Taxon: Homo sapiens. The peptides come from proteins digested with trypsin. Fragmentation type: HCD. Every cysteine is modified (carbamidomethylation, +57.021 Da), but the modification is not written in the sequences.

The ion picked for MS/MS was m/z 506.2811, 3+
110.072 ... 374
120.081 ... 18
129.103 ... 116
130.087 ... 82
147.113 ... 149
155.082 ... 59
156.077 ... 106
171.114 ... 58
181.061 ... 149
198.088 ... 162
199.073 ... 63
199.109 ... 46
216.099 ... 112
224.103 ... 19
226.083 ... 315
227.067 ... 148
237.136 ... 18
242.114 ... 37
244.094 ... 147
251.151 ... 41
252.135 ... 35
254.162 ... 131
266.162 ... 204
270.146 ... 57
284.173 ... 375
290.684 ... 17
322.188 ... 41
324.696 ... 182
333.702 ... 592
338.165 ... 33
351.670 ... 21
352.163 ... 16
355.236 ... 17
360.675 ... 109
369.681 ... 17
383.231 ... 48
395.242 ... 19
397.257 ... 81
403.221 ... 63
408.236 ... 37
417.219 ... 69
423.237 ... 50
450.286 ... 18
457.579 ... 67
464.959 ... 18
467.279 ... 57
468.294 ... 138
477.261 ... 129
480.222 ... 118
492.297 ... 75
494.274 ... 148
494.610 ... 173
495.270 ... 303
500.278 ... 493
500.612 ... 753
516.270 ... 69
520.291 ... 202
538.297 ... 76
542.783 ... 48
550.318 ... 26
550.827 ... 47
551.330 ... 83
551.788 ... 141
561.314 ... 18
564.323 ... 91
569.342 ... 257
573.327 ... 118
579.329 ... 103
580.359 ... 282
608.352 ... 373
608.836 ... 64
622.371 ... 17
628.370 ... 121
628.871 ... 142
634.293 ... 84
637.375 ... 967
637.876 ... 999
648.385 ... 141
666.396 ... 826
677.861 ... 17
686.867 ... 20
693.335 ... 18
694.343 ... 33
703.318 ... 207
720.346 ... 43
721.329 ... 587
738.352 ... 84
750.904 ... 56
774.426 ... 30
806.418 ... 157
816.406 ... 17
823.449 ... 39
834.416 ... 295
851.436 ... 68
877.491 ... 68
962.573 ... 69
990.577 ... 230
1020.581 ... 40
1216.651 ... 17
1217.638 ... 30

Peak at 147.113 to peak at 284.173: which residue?
Measured gap 137.060 versus residue mass 137.059: a match to histidine (H).

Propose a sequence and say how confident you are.
1) QDPRPGSLPTALHK (prob. 99%)

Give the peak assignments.
637.876: y12^2 M+1, 637.375: y12^2, 666.396: y6, 500.612: precursor-H2O^3 M+1, 333.702: y6^2, 721.329: b7-NH3, 500.278: precursor-H2O^3, 284.173: y2, 110.072: imm H, 608.352: int. PRPGSL, 226.083: b2-H2O, 495.270: int. PRPGS, 834.416: b8-NH3, 569.342: y5, 266.162: y2-H2O, 520.291: int. PTALH, 324.696: y6-H2O^2, 147.113: y1, 227.067: b2-NH3, 244.094: b2, 628.871: y12-H2O^2 M+1, 648.385: y6-H2O, 551.788: b11-H2O^2, 468.294: y4, 254.162: int. PR, 628.370: y12-H2O^2, 480.222: b4-NH3, 129.103: y1-H2O, 216.099: a2, 360.675: b7-H2O^2, 634.293: b6-NH3, 738.352: b7, 551.330: y5-H2O, 130.087: y1-NH3, 397.257: y3, 516.270: b10-H2O^2, 417.219: b8-H2O^2, 851.436: b8, 155.082: int. PG, 171.114: int. PT-CO, 270.146: int. PTA, 423.237: int. TALH, 383.231: int. LPTA, 199.109: int. PT, 720.346: b7-H2O, 251.151: int. LH, 322.188: int. ALH, 1020.581: y10, 823.449: a8, 242.114: int. PGS, 408.236: int. PRPG, 252.135: int. PTA-H2O, 224.103: int. PGS-H2O, 450.286: y4-H2O, 369.681: b7^2

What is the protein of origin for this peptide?
Protein cramped-like (CRAMP1, Q96RY5), residues 713 to 726.

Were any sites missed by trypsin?
No site was missed.